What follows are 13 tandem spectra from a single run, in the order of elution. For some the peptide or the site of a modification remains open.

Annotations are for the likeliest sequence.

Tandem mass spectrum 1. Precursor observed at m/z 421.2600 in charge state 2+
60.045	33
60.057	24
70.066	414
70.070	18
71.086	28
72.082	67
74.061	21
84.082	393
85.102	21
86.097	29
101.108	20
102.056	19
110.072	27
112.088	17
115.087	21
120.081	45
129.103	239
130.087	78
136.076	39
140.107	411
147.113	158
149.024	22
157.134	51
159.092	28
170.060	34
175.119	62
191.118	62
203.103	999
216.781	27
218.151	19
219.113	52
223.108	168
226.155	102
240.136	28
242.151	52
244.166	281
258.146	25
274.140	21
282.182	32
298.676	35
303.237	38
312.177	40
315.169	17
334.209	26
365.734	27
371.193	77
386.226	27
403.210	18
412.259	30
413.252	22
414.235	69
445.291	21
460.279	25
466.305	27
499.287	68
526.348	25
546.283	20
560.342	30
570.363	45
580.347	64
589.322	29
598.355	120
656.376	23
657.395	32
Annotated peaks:
* 70.07 = immonium P
* 72.08 = immonium V
* 84.08 = immonium K-NH3
* 101.11 = immonium K
* 102.06 = immonium E
* 129.10 = y1-H2O
* 130.09 = y1-NH3
* 147.11 = y1
* 157.13 = a1
* 226.16 = y2-H2O
* 242.15 = b2
* 244.17 = y2
* 315.17 = int(GEK)
* 371.19 = b3
* 412.26 = precursor-H2O^2
* 414.24 = int(GEKV)
* 499.29 = b4
* 570.36 = a5
* 580.35 = b5-H2O
* 598.36 = b5
* 657.40 = y6
Candidate: K[Propionyl]GEKVPK
Reliability: probable, 90%
Elemental formula: C38H68N10O11; Precursor error: -1.7 ppm; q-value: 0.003

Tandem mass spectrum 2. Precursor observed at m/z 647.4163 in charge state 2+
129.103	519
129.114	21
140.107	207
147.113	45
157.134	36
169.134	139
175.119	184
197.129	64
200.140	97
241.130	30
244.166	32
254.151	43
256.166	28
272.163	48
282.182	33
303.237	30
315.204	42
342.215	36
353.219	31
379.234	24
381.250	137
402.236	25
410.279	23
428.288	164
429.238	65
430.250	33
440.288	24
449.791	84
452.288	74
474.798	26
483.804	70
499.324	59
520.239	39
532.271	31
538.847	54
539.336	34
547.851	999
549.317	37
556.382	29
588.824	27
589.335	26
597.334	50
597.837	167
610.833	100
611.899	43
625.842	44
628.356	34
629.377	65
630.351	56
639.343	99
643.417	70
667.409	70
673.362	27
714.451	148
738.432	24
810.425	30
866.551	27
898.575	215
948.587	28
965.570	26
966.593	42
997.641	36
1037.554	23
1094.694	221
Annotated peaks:
* 129.10 = y1-H2O
* 147.11 = y1
* 169.13 = int(PV-CO)
* 197.13 = int(PV)
* 200.14 = b2
* 256.17 = int(K[Propionyl]A)
* 282.18 = b5-NH3^2
* 379.23 = b4-NH3
* 381.25 = int(PVK[Propionyl])
* 410.28 = y3-H2O
* 428.29 = y3
* 449.79 = y7^2
* 452.29 = int(PVK[Propionyl]A)
* 499.32 = y8^2
* 538.85 = y9-H2O^2
* 539.34 = y9-NH3^2
* 547.85 = y9^2
* 556.38 = y4
* 611.90 = y10^2
* 643.42 = y5
* 714.45 = y6
* 866.55 = b8
* 898.58 = y7
* 997.64 = y8
* 1094.69 = y9
Candidate: AKPVK[Propionyl]ASKPK[Propionyl]K
Reliability: probable, 90%
Elemental formula: C60H108N16O15; Precursor error: +0.0 ppm; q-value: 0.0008

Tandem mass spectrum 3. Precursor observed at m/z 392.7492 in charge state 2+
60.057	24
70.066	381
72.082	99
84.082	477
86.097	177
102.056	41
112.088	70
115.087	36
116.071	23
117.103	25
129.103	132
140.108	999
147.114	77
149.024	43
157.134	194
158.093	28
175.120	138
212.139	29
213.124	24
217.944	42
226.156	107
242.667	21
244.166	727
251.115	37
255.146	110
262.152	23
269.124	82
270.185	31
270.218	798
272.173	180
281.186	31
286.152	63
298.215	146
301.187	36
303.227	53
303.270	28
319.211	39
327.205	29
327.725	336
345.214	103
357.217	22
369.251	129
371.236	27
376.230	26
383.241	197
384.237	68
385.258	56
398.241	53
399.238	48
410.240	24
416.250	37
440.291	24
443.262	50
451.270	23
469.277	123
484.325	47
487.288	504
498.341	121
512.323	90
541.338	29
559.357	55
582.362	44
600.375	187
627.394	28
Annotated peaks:
* 70.07 = immonium P
* 84.08 = immonium K-NH3
* 86.10 = immonium L/I
* 129.10 = y1-H2O
* 147.11 = y1
* 157.13 = a1
* 226.16 = y2-H2O
* 244.17 = y2
* 270.22 = a2
* 281.19 = b2-NH3
* 298.22 = b2
* 327.21 = y3-H2O
* 345.21 = y3
* 357.22 = int(LAAT)
* 369.25 = b3
* 384.24 = precursor-NH3^2
* 398.24 = y4-H2O
* 416.25 = y4
* 440.29 = b4
* 469.28 = y5-H2O
* 487.29 = y5
* 541.34 = b5
* 582.36 = y6-H2O
* 600.38 = y6
Candidate: K[Propionyl]LAATPK
Reliability: probable, 90%
Elemental formula: C36H65N9O10; Precursor error: -2.0 ppm; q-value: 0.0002

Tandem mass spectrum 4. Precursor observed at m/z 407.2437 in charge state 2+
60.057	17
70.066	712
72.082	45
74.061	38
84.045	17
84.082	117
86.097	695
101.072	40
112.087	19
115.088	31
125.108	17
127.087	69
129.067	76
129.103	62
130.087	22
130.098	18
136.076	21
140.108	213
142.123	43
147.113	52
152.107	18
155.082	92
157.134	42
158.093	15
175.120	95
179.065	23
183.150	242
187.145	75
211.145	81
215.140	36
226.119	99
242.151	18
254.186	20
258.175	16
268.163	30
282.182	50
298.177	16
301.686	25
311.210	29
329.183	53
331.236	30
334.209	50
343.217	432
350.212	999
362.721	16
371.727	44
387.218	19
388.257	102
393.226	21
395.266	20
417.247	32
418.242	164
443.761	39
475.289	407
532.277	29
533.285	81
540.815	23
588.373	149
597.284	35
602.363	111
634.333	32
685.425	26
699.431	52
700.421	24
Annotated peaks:
* 70.07 = immonium P
* 84.08 = immonium K-NH3
* 86.10 = immonium L/I
* 101.07 = a2
* 127.09 = int(GP-CO)
* 129.07 = b2
* 129.10 = y1-H2O
* 130.09 = y1-NH3
* 147.11 = y1
* 155.08 = int(GP)
* 183.15 = int(PL-CO)
* 211.15 = int(PL)
* 226.12 = b3
* 242.15 = int(GK[Propionyl])
* 298.18 = int(PLS)
* 329.18 = int(SGK[Propionyl])
* 331.24 = y2
* 334.21 = y6-H2O^2
* 343.22 = y6^2
* 362.72 = y7-H2O^2
* 371.73 = y7^2
* 388.26 = y3
* 475.29 = y4
* 588.37 = y5
* 685.43 = y6
Candidate: AGPLSGK[Propionyl]K
Reliability: probable, 90%
Elemental formula: C36H64N10O11; Precursor error: -3.4 ppm; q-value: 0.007

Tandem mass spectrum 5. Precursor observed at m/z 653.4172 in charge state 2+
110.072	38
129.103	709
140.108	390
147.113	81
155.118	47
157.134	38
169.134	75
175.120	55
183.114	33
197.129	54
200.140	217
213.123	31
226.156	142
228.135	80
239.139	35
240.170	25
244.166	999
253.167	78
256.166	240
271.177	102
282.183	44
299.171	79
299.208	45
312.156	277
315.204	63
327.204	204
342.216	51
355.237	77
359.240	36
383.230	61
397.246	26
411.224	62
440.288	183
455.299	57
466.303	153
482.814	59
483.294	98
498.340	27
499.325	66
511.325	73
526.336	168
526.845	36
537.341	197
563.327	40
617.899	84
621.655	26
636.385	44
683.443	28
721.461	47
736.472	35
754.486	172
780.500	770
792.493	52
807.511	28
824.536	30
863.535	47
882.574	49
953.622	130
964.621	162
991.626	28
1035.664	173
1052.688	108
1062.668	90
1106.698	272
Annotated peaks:
* 129.10 = y1-H2O
* 147.11 = y1
* 183.11 = b2-NH3
* 200.14 = b2
* 226.16 = y2-H2O
* 244.17 = y2
* 253.17 = b3-H2O
* 271.18 = b3
* 327.20 = int(AAK[Propionyl])
* 455.30 = b4
* 736.47 = y7-H2O
* 754.49 = y7
* 1035.66 = y9
* 1062.67 = b10
* 1106.70 = y10
Candidate: KAAK[Propionyl]PSVPKVPK
Reliability: likely, 80%
Competing matches: KAAK[Propionyl]PSVKPVPK (unlikely, 5%); anything else (unlikely, 15%)

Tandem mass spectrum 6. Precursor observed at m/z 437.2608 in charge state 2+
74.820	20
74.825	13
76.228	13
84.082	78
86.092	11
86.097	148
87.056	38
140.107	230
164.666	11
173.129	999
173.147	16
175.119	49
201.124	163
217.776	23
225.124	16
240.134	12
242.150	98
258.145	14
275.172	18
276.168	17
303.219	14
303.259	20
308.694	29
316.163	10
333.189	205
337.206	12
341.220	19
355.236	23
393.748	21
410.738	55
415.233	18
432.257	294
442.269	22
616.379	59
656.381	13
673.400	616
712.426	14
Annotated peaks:
* 86.10 = immonium L/I
* 173.13 = a2
* 175.12 = y1
* 201.12 = b2
* 240.13 = b3-H2O
* 242.15 = int(GK[Propionyl])
* 258.15 = b3
* 276.17 = y2
* 308.69 = y5^2
* 316.16 = y3-NH3
* 333.19 = y3
* 337.21 = y6^2
* 341.22 = int(GK[Propionyl]V)
* 355.24 = int(LGK[Propionyl])
* 393.75 = y7^2
* 415.23 = y4-NH3
* 432.26 = y4
* 442.27 = b4
* 616.38 = y5
* 673.40 = y6
Candidate: SLGK[Propionyl]VGTR
Reliability: probable, 90%
Elemental formula: C37H68N12O12; Precursor error: -1.1 ppm; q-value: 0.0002

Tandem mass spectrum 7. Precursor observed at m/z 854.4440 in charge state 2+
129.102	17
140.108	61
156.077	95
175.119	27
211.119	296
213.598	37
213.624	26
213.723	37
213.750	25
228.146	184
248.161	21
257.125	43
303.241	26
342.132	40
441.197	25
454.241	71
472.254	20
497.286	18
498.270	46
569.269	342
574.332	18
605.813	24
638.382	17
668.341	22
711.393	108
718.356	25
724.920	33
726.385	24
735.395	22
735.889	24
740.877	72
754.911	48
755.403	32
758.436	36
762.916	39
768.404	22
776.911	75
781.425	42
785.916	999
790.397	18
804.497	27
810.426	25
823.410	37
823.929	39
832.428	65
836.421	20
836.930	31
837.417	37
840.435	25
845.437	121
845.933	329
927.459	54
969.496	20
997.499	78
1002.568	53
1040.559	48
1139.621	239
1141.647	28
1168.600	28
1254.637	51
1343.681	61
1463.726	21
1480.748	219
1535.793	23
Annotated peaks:
* 156.08 = y1
* 211.12 = b2-NH3
* 228.15 = b2
* 257.13 = y2
* 342.13 = int(PED)
* 441.20 = int(PEDV)
* 454.24 = b4
* 498.27 = y4
* 569.27 = b5
* 605.81 = b11^2
* 668.34 = b6
* 711.39 = y6
* 726.39 = b13^2
* 740.88 = y13^2
* 768.40 = b14-NH3^2
* 776.91 = b14^2
* 781.43 = b7
* 823.41 = y7-NH3
* 840.44 = y7
* 845.44 = precursor-H2O^2
* 845.93 = precursor-NH3^2
* 927.46 = y8
* 997.50 = b9
* 1040.56 = y9
* 1139.62 = y10
* 1254.64 = y11
* 1463.73 = y13-NH3
* 1480.75 = y13
* 1535.79 = b14-NH3
Candidate: ARPEDVISEGRGK[Propionyl]TH
Reliability: probable, 90%
Elemental formula: C71H118N24O25; Precursor error: +2.0 ppm; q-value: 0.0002

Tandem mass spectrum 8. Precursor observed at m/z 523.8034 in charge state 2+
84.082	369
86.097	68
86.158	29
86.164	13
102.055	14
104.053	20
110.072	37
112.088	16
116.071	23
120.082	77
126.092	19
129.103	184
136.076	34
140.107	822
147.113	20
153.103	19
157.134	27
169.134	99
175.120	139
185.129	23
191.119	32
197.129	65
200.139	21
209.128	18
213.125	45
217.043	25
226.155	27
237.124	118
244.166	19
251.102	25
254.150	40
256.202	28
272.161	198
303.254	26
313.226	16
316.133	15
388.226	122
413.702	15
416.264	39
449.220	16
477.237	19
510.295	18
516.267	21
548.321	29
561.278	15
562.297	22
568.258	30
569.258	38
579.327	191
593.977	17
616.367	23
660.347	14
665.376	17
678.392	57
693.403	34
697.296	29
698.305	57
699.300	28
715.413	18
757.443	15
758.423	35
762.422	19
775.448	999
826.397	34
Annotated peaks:
* 112.09 = immonium R-NH3
* 136.08 = immonium Y
* 175.12 = y1
* 244.17 = a2
* 254.15 = b2-H2O
* 272.16 = b2
* 388.23 = y6^2
* 416.26 = y3
* 562.30 = y4-NH3
* 579.33 = y4
* 678.39 = y5
* 758.42 = y6-NH3
* 775.45 = y6
Candidate: SK[Propionyl]PVYGK[Propionyl]R
Reliability: probable, 90%
Elemental formula: C48H79N13O13; Precursor error: +0.2 ppm; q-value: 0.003

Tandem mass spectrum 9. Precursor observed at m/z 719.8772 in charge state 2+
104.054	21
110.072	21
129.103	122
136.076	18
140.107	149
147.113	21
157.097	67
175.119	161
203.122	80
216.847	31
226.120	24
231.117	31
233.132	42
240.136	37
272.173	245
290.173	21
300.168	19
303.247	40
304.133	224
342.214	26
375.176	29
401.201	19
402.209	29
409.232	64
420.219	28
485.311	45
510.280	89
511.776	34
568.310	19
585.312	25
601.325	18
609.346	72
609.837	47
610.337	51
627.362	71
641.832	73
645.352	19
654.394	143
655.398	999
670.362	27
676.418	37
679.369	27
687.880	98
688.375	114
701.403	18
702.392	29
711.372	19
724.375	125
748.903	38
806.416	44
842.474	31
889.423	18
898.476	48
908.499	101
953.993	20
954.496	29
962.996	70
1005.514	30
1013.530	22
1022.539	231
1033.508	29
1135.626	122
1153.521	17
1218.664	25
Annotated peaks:
* 104.05 = immonium M
* 110.07 = immonium H
* 129.10 = a2
* 157.10 = b2
* 175.12 = y1
* 240.14 = b3-CH4SO
* 272.17 = y2
* 304.13 = b3
* 409.23 = y3
* 510.28 = y4
* 511.78 = y8^2
* 568.31 = y9^2
* 609.35 = y5
* 609.84 = y10-CH4SO^2
* 610.34 = y10-CH4SO^2 M+1
* 641.83 = y10^2
* 687.88 = precursor-CH4SO^2
* 711.37 = precursor-NH3^2
* 724.38 = y6
* 908.50 = y7
* 1005.51 = y8-NH3
* 1022.54 = y8
* 1135.63 = y9
* 1218.66 = y10-CH4SO
Candidate: GVM[Oxidation]INK[Propionyl]DVTHPR
Reliability: probable, 90%
Elemental formula: C61H103N19O19S; Precursor error: +0.0 ppm; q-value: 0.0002

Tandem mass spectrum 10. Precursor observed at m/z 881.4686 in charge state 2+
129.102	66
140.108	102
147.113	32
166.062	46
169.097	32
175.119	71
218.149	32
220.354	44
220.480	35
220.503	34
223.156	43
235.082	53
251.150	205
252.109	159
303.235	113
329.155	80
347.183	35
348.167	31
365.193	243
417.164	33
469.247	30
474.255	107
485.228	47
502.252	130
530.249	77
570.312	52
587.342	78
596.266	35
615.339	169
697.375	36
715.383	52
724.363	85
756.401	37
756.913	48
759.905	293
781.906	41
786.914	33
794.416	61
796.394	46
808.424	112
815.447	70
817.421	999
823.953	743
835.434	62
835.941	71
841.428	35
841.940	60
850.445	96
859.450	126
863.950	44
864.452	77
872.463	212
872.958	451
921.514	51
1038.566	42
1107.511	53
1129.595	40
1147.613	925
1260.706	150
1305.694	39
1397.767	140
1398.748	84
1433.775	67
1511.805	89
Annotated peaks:
* 175.12 = y1
* 223.16 = a2
* 251.15 = b2
* 252.11 = int(HN)
* 347.18 = b3-H2O
* 348.17 = b3-NH3
* 365.19 = b3
* 469.25 = b8-NH3^2
* 474.26 = a4
* 485.23 = b4-NH3
* 502.25 = b4
* 587.34 = a5
* 615.34 = b5
* 756.40 = y12^2
* 794.42 = b13^2
* 808.42 = y6
* 841.43 = b7
* 872.46 = precursor-H2O^2
* 872.96 = precursor-NH3^2
* 921.51 = y7
* 1129.60 = y9-H2O
* 1147.61 = y9
* 1260.71 = y10
* 1397.77 = y11
* 1511.81 = y12
Candidate: IHNHLPEIQK[Propionyl]FSSR
Reliability: probable, 85%
Competing matches: anything else (unlikely, 15%)
Elemental formula: C79H124N24O22; Precursor error: -5.4 ppm; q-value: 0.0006

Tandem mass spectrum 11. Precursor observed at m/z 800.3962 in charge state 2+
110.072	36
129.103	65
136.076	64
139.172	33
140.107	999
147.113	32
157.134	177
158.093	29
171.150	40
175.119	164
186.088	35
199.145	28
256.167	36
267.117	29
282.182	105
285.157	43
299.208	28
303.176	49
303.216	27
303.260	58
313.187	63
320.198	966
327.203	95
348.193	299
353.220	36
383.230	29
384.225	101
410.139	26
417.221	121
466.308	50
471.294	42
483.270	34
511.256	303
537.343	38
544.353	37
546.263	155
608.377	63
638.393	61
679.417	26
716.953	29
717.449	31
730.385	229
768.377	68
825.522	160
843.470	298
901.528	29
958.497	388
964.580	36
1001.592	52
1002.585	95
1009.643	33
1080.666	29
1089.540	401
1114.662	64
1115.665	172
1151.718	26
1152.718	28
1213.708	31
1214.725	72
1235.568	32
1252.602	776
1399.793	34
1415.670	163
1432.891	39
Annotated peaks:
* 136.08 = immonium Y
* 157.13 = a1
* 158.09 = y1-NH3
* 175.12 = y1
* 303.18 = y2
* 320.20 = a2
* 348.19 = b2
* 410.14 = int(YMD)
* 417.22 = y3
* 511.26 = b3
* 546.26 = y4
* 730.39 = y5
* 843.47 = y6
* 958.50 = y7
* 1089.54 = y8
* 1235.57 = y9-NH3
* 1252.60 = y9
* 1415.67 = y10
Candidate: K[Propionyl]YYMDLK[Propionyl]ENQR
Reliability: probable, 90%
Elemental formula: C71H110N18O22S; Precursor error: +1.0 ppm; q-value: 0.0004

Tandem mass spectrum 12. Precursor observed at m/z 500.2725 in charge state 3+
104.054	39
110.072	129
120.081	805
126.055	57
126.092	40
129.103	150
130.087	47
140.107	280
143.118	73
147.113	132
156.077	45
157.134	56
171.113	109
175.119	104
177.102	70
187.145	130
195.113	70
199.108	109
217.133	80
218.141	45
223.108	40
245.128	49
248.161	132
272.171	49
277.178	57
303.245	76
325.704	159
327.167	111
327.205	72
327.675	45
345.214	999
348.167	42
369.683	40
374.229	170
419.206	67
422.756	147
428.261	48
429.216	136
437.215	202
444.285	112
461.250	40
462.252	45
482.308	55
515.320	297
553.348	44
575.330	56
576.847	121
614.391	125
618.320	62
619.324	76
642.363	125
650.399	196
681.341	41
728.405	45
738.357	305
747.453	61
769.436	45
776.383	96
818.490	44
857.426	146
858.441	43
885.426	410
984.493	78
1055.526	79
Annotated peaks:
* 110.07 = immonium H
* 120.08 = immonium F
* 129.10 = y1-H2O
* 130.09 = y1-NH3
* 143.12 = int(VA-CO)
* 147.11 = y1
* 157.13 = a1
* 171.11 = int(VA)
* 199.11 = int(PT)
* 217.13 = int(PF-CO)
* 245.13 = int(PF)
* 248.16 = y2
* 327.21 = y3-H2O
* 345.21 = y3
* 369.68 = b6^2
* 419.21 = b3-H2O
* 437.22 = b3
* 444.29 = y4
* 515.32 = y5
* 614.39 = y6
* 619.32 = int(PFGFVA)
* 681.34 = b5
* 738.36 = b6
* 857.43 = a7
* 885.43 = b7
* 984.49 = b8
* 1055.53 = b9
Candidate: K[Propionyl]DHPFGFVAVPTK
Reliability: probable, 85%
Competing matches: anything else (unlikely, 15%)
Elemental formula: C72H107N17O18; Precursor error: -1.6 ppm; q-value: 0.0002

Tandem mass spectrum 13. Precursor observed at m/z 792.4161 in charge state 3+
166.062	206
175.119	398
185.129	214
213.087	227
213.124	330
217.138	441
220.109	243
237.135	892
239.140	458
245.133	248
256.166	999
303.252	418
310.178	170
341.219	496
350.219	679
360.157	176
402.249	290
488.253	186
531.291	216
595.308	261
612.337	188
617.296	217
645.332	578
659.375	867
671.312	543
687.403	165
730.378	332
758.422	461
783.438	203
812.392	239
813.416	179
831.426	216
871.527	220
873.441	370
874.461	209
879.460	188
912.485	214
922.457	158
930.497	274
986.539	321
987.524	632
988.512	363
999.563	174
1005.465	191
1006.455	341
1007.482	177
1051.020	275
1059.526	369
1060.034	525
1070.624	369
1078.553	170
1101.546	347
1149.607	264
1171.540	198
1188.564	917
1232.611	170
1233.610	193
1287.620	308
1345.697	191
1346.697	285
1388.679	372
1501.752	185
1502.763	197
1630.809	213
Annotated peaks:
* 175.12 = y1
* 239.14 = b2-NH3
* 256.17 = b2
* 360.16 = int(PDF)
* 402.25 = y4
* 488.25 = int(PDFK)
* 531.29 = y5
* 617.30 = int(PDFKE)
* 645.33 = y6
* 730.38 = int(PDFKEL)
* 758.42 = y7
* 873.44 = y8
* 1051.02 = y19-NH3^2
* 1059.53 = y19^2
* 1060.03 = y19^2 M+1
* 1101.55 = y10
* 1171.54 = y11-NH3
* 1188.56 = y11
* 1287.62 = y12
* 1388.68 = y13
* 1501.75 = y14
* 1502.76 = y14 M+1
* 1630.81 = y15
Candidate: AK[Propionyl]PDFKELTVSNNDINEAGVR selected as M+2
Reliability: probable, 90%
Elemental formula: C102H165N29O36; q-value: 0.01

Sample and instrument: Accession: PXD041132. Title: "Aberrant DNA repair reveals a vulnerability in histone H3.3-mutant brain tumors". organism=Homo sapiens. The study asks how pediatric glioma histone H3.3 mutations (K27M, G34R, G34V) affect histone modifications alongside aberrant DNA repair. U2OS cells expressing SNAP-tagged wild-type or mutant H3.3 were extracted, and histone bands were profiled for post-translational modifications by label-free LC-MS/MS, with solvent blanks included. Conditions of this sample: strain: U2OS; material: cells (histone gel bands from total extract). Proteolytic enzyme: trypsin. Note that the data were acquired on Q Exactive HF with HCD fragmentation.